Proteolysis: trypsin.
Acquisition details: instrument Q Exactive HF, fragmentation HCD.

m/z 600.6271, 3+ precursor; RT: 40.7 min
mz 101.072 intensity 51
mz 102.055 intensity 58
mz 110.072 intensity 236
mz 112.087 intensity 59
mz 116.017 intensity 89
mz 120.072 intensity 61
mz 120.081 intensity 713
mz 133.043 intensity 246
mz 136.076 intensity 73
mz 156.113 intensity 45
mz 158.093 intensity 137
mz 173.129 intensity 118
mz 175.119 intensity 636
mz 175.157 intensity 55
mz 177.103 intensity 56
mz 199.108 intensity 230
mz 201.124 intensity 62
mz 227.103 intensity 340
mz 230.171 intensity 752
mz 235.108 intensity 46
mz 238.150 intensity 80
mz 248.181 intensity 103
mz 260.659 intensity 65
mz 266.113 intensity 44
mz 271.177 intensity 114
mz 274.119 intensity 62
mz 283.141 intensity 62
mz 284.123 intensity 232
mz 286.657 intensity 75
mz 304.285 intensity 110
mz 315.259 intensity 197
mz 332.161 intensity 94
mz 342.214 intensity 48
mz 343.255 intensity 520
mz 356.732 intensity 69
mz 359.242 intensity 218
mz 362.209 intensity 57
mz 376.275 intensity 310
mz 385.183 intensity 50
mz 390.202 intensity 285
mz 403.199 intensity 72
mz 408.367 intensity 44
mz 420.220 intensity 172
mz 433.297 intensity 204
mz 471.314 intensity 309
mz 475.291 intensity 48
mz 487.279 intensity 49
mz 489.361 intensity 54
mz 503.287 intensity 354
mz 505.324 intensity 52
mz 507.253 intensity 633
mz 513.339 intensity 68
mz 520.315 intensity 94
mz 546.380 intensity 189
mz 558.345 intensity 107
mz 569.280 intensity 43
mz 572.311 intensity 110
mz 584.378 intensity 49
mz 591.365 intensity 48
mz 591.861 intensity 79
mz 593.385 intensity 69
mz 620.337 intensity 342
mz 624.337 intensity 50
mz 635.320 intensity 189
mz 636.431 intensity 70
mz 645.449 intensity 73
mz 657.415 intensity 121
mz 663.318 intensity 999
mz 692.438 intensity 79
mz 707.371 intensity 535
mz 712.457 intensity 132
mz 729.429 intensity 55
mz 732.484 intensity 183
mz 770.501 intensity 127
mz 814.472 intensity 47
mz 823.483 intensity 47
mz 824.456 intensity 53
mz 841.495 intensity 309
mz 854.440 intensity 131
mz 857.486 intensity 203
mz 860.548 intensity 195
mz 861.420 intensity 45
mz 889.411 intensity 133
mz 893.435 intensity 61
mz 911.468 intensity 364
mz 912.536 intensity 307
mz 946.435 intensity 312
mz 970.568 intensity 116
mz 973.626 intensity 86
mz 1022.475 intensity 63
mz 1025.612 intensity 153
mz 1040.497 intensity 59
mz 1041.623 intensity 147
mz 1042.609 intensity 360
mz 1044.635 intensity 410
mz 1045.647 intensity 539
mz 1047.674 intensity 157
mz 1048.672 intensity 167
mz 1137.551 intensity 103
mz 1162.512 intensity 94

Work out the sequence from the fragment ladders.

Precursor m/z = 600.6271, charge = 3+, neutral mass = 1798.859 Da.

In the y series, reading runs from the C-terminus and begins at water plus a proton (19.018):
y1 175.119: +156.101 = R
y? 420.220: +245.101 = tentatively M + N, order unknown
y? 507.253: +87.033 = S
y? 620.337: +113.084 = L/I
y? 707.371: +87.034 = S
y? 854.440: +147.069 = F
y? 911.468: +57.028 = G
y? 1040.497: +129.029 = E
y? 1137.551: +97.054 = P
Beyond the last y ion, up to the whole peptide (MH+): 662.32 = an unresolved gap

The b series goes from the N-terminus, and its starting value is a proton (1.007):
b1 390.202: +389.195 = C(+57.02) with the terminal +229.16
b2 503.287: +113.085 = L/I
b3 663.318: +160.031 = C(+57.02)
b5 889.411: +226.093 = tentatively E + P, order unknown
b6 946.435: +57.024 = G

These steps get as far as [TMT6plex]-C[Carbamidomethyl]LC[Carbamidomethyl]PEGFSLS<245.101>R, leaving the gaps open. Leu and Ile weigh the same, so both are written L.

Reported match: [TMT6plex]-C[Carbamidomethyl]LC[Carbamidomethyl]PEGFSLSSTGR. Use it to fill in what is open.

STG weighs 245.101, for the gap of 245.101.
The peptide's calculated mass is 1798.854 Da.

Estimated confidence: confident
What each peak is:
| m/z | ion |
|---|---|
| 175.119 | y1 |
| 420.220 | y4 |
| 507.253 | y5 |
| 620.337 | y6 |
| 707.371 | y7 |
| 854.440 | y8 |
| 911.468 | y9 |
| 1040.497 | y10 |
| 1137.551 | y11 |
| 569.280 | y11(2+) |
| 390.202 | b1 |
| 503.287 | b2 |
| 663.318 | b3 |
| 889.411 | b5 |
| 946.435 | b6 |
| 158.093 | y1-NH3 |
| 403.199 | y4-NH3 |
| 362.209 | a1 |
| 475.291 | a2 |
| 635.320 | a3 |
| 861.420 | a5 |
| 266.113 | internal-PEG-H2O |
| 284.123 | internal-PEG |
| 102.055 | imm(E) |
| 112.087 | imm(R-NH3) |
| 120.081 | imm(F) |
| 133.043 | imm(C(cam)) |
| 230.171 | tag ion |